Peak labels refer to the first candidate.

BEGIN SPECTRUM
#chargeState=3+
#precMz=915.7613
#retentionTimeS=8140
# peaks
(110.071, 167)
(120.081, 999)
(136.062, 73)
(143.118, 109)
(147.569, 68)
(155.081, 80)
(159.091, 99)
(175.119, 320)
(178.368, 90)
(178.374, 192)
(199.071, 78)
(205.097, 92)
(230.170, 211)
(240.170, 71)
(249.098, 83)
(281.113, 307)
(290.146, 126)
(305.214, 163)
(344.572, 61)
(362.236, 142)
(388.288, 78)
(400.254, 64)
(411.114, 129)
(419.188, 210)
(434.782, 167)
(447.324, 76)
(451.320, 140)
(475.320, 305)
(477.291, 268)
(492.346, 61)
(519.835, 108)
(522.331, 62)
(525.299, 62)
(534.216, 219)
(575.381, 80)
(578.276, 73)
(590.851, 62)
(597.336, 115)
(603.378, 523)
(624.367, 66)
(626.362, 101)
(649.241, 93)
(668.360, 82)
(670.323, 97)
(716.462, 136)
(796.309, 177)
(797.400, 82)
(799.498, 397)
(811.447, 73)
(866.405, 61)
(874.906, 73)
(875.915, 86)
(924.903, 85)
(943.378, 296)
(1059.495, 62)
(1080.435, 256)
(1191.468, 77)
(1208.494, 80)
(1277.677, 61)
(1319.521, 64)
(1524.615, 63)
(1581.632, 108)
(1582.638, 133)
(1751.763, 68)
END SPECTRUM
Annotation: {"110.071": "imm. H", "120.081": "imm. F", "155.081": "int(PG)", "175.119": "y1", "290.146": "y2", "305.214": "whole tag", "362.236": "b1", "419.188": "y3", "447.324": "a2", "475.320": "b2", "534.216": "y4", "575.381": "a3", "603.378": "b3", "649.241": "y5", "716.462": "b4", "796.309": "y6", "799.498": "b5-H3PO4", "924.903": "y16 2+", "943.378": "y7", "1080.435": "y8", "1191.468": "y9-NH3", "1208.494": "y9", "1319.521": "y10-NH3", "1524.615": "y12", "1581.632": "y13", "1582.638": "y13 isotope"}
Possible identities:
1) [TMTpro]-GLQLT[Phospho]PGIGGMQQHFFDDEDR [0.99]
Error: +1.1 ppm | Bond coverage: 16 of 20 | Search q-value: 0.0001 | From protein: Nucleoprotein TPR (Tpr, F6ZDS4) | Residues: 2180-2200 | Taxon: Mus musculus | Neutral mass: 2744.262 Da

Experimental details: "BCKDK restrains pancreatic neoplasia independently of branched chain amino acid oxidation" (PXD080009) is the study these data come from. The sample was taken from Mus musculus. Conditions of this sample: material: pancreas tissue; extract: phosphopeptide enrichment (Fe-NTA). Peptides were produced with trypsin as the protease. Mass spectrometer Orbitrap Fusion Lumos, fragmentation HCD.